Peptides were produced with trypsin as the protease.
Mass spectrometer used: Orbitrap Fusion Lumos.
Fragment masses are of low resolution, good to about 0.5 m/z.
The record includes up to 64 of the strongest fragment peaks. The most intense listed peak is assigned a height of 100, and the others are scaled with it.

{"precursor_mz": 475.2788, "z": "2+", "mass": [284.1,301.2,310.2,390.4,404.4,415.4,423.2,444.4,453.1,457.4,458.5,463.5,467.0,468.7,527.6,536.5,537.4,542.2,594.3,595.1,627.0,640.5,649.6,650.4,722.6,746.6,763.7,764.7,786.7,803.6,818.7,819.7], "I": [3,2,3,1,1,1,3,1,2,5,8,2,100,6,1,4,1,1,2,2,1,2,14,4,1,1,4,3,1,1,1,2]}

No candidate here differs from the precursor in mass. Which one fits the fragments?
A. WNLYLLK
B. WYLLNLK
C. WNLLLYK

The answer is C. Matched b and y ions per candidate: 5 for A, 3 for B and 9 for C.

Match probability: 99%
Labelled peaks:
284.1 → b2-NH3+
310.2 → y2+
423.2 → y3+
536.5 → y4+
537.4 → y4+ isotope
640.5 → b5+
649.6 → y5+
650.4 → y5+ isotope
763.7 → y6+